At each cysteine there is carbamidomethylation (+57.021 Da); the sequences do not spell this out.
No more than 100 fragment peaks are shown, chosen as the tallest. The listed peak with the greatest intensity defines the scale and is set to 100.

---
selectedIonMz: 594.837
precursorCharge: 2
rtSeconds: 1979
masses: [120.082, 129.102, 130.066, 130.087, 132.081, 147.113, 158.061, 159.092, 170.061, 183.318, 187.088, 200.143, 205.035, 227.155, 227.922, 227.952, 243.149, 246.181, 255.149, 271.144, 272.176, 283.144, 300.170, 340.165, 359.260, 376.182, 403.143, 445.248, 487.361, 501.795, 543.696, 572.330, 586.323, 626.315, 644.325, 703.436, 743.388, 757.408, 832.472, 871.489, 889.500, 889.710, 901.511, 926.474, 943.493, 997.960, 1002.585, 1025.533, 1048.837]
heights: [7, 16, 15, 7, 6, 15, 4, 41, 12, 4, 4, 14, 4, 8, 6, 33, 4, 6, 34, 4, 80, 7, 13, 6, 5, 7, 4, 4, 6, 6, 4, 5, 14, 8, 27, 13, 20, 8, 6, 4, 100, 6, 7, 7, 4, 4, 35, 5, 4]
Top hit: WLGESEKLVK
Confidence: 99%
Also possible: none found
Modifications: none | Formula: C55H89N13O16 | Explained intensity: 58% | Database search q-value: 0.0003 | Precursor neutral mass: 1187.659 Da
Ion assignments: 129.102: y1-H2O, 130.087: y1-NH3, 147.113: y1, 159.092: imm. W, 246.181: y2, 272.176: a2, 300.170: b2, 359.260: y3, 445.248: y8(2+), 487.361: y4, 501.795: y9(2+), 586.323: prec-NH3(2+), 703.436: y6, 832.472: y7, 871.489: y8-H2O, 889.500: y8, 926.474: b8-NH3, 943.493: b8, 1002.585: y9, 1025.533: b9-NH3

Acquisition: Species in the dataset: Mus musculus and Heterocephalus glaber. Tissue homogenized in RIPA, SDS-PAGE, gel bands (22-65 kDa) excised, reduced, alkylated, trypsin digested, StageTip cleanup; nanoLC C18 on Orbitrap Exploris 480 with FAIMS (-40/-60 V), DDA top 12. Digestion of the proteins employed trypsin. Setup: Orbitrap Exploris 480, HCD.